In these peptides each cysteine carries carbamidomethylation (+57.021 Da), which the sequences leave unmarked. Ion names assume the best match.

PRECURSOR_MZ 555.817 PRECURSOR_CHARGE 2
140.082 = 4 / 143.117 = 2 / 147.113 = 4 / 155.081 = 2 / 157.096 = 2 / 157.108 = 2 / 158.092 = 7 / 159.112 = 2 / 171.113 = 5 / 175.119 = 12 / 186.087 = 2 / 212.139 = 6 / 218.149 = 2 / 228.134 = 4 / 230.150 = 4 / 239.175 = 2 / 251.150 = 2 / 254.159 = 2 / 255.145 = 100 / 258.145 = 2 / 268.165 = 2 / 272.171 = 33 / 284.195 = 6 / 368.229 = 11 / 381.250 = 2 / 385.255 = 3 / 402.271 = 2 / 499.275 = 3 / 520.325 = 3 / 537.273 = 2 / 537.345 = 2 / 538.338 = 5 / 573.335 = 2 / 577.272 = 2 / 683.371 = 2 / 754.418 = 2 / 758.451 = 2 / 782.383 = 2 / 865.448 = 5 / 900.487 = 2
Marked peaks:
175.119  y1
158.092  y1-NH3
499.275  y10++
900.487  y9
683.371  b7
157.108  y1-H2O
268.165  b3
Best candidate: IPGTQVSPGVR [very likely, 90%]
Calculated monoisotopic mass: 1109.6193 Da
Share of listed intensity explained: 11%
Bond coverage: 5 of 10
Protein's organism: Rattus norvegicus
Precursor neutral mass: 1109.619 Da
Order not shown by the fragments: T4-S7, P8-V10

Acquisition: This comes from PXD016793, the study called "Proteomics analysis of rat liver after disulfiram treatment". Species sampled: Rattus norvegicus. The protease used was trypsin. Acquisition details: instrument Q Exactive, fragmentation HCD.